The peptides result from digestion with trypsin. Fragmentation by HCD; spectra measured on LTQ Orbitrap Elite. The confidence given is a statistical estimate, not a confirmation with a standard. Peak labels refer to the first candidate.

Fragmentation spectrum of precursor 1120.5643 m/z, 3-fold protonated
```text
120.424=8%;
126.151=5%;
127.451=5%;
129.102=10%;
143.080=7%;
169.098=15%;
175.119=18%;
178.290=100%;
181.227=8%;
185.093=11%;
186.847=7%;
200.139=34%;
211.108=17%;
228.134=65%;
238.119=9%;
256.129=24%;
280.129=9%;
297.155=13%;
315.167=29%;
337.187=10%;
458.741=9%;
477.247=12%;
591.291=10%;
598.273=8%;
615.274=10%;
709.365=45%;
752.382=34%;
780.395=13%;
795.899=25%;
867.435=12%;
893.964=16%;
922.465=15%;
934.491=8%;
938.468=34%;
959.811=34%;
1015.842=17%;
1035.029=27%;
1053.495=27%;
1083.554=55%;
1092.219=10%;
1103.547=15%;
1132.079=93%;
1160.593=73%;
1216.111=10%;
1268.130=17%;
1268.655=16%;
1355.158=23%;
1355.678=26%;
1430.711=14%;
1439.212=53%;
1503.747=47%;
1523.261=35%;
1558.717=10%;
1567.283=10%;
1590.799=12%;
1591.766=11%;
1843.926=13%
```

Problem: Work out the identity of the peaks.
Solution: [(175.119, "y1 +R"), (709.365, "y7"), (780.395, "y8 +A"), (867.435, "y9 +S"), (938.468, "y10 +A"), (1053.495, "y11 +D"), (591.291, "y12++ +K"), (1503.747, "y16"), (752.382, "y16++"), (1590.799, "y17 +S"), (795.899, "y17++"), (893.964, "y19++ +PV"), (1843.926, "y20 +G"), (922.465, "y20++"), (1035.029, "y22++ +PQ"), (1083.554, "y23++ +P"), (1132.079, "y24++ +P"), (1160.593, "y25++ +G"), (1268.130, "y27++ +SQ"), (1355.158, "y29++ +SS"), (1439.212, "y31++ +PA"), (1523.261, "y33++ +PA"), (1015.842, "y33+++"), (228.134, "b2 +NL"), (315.167, "b3 +S"), (1216.111, "y26-NH3++"), (1430.711, "y31-NH3++"), (211.108, "b2-NH3"), (297.155, "b3-H2O"), (200.139, "a2"), (169.098, "int PA"), (185.093, "int SP"), (238.119, "int SPA-H2O"), (256.129, "int SPA"), (337.187, "int PAPA"), (477.247, "int PPPQG")]

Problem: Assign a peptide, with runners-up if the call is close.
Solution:
* NLSPAPASSSQGPPPQGPVSPGPAKDASAPGGPPER (99%)